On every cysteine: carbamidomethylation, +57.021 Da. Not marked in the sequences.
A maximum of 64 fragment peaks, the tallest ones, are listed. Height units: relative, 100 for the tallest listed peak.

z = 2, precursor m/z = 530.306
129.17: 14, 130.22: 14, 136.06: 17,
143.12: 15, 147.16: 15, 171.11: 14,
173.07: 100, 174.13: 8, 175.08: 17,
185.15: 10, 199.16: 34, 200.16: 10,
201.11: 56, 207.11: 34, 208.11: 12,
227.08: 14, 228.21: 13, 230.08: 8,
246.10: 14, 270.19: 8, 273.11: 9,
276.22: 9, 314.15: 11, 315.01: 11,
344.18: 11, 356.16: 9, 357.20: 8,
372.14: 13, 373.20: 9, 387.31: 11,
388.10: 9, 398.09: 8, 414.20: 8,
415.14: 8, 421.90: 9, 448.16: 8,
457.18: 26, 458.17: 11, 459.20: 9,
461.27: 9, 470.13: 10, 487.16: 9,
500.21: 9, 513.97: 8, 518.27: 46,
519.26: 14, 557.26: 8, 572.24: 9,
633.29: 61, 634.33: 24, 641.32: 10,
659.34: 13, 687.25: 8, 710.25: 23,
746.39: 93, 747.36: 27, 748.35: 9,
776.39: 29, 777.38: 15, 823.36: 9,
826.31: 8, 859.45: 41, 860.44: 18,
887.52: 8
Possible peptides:
* SLILDGSQVK [99%]
Modified residues: none; Theoretical neutral mass: 1058.5972 Da; Explained intensity: 48%; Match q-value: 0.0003; Measured neutral mass: 1058.597 Da
Annotation: 147.16 is y1; 173.07 is a2; 201.11 is b2; 246.10 is y2; 314.15 is b3; 356.16 is y3-H2O; 461.27 is y4; 500.21 is y5-H2O; 518.27 is y5; 519.26 is y5+i; 633.29 is y6; 634.33 is y6+i; 746.39 is y7; 747.36 is y7+i; 859.45 is y8; 860.44 is y8+i

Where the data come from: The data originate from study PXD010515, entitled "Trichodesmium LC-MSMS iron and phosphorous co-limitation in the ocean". Source species: Trichodesmium erythraeum IMS101. Conditions of this sample: strain: IMS101. Protein digestion was performed with trypsin. Analysis was carried out on Orbitrap Fusion. Fragments were measured at unit resolution, so match them within 0.5 m/z.